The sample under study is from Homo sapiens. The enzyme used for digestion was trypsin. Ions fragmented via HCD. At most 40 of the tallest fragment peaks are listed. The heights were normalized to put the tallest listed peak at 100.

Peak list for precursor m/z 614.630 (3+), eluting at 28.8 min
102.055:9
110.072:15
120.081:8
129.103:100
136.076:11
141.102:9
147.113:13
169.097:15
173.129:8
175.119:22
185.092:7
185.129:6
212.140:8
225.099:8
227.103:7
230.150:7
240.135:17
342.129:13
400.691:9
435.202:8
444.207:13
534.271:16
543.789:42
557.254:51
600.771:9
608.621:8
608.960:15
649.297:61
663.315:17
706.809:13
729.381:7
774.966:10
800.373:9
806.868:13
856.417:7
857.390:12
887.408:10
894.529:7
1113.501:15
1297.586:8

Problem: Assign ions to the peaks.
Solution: E immonium at 102.055; H immonium at 110.072; y1 at 175.119; PS internal at 185.092; b2-H2O at 212.140; SH internal at 225.099; PE internal at 227.103; b2 at 230.150; y6++ at 400.691; y3 at 435.202; y7++ at 444.207; y4 at 534.271; y9++ at 557.254; y10++ at 600.771; precursor-H2O+++ at 608.621; precursor-NH3+++ at 608.960; y11++ at 649.297; y5 at 663.315; y12++ at 706.809; b7 at 729.381; y6 at 800.373; y14++ at 806.868; y15++ at 857.390; y7 at 887.408; y9 at 1113.501; y11 at 1297.586

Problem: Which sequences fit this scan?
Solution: KTSIDPSPESHEVMER - 99%

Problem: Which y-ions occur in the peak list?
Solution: y1, y3, y4, y5, y6, y7, y9, y10, y11, y12, y14 and y15.

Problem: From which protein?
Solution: Shugoshin 2 (SGO2, Q562F6), residues 1083 to 1098.

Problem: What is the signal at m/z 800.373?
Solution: mz=800.373; ion=y6; description=the last 6 residues (HEVMER), charge 1+

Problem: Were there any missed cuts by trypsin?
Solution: Missed cleavages: 1; C-terminal to K1.